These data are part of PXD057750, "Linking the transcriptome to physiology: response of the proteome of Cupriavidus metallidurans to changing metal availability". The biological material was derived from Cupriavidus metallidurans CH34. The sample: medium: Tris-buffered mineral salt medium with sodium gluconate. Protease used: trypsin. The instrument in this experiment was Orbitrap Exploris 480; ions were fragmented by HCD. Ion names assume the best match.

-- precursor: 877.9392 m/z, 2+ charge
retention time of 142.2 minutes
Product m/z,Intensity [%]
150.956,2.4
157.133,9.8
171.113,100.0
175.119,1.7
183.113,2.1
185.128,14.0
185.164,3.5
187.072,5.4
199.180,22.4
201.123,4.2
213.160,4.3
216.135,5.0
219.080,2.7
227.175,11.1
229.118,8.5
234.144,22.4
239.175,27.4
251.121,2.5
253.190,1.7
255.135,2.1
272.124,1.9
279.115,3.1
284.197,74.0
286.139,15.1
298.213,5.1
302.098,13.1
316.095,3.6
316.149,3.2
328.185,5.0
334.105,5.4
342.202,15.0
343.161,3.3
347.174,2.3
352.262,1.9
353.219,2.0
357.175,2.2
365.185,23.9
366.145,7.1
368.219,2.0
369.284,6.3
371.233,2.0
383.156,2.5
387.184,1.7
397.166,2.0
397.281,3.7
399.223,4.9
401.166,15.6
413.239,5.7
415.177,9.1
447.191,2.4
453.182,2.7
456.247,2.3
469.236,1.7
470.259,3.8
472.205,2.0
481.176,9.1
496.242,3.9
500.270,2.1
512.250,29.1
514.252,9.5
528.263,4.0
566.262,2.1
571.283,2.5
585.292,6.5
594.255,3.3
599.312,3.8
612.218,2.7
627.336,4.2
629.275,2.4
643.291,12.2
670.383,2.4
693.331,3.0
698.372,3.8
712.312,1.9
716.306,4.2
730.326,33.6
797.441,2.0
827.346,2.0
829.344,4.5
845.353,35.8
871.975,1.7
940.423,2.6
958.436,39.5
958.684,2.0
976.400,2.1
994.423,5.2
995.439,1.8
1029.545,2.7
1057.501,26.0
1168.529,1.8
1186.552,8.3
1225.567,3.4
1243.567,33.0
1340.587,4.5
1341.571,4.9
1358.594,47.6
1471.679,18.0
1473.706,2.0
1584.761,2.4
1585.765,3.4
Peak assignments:
b2: 171.113
b3: 284.197
y12: 1358.594
y8: 958.436
y7: 845.353
y6: 730.326
y11: 1243.567
y4: 512.250
y9: 1057.501
y3: 365.185
int(LL-CO): 199.180
y2: 234.144
y13: 1471.679
int(DGEV): 401.166
int(LDG): 286.139
int(LLD): 342.202
int(AL): 185.128
int(DGE): 302.098
y5: 643.291
int(LL): 227.175
int(AL-CO): 157.133
int(DSMF): 481.176
int(LD): 229.118
y10: 1186.552
int(SMF): 366.145
a4: 369.284
int(ALLD): 413.239
int(DSM): 334.105
int(GE): 187.072
int(ALL): 298.213
int(VID): 328.185
y2-H2O: 216.135
int(LLDG): 399.223
y12-NH3: 1341.571
y12-H2O: 1340.587
int(VI): 213.160
int(LD-CO): 201.123
b7: 698.372
b4: 397.281
int(DSM-H2O): 316.095
int(VI-CO): 185.164
y14 M+1: 1585.765
y11-H2O: 1225.567
int(IDS): 316.149
int(MF): 279.115
int(SM): 219.080
y8-H2O: 940.423
int(MF-CO): 251.121
int(IDSM): 447.191
y14: 1584.761
y3-H2O: 347.174
y7-H2O: 827.346
b8: 797.441
y6-H2O: 712.312
y10-H2O: 1168.529
Proposed peptide: VALLDGEVIDSMFMSK [99%]
Molecular formula: C77H127N17O25S2 | Theoretical neutral mass: 1753.8630 Da | Bond coverage: 13 of 15 | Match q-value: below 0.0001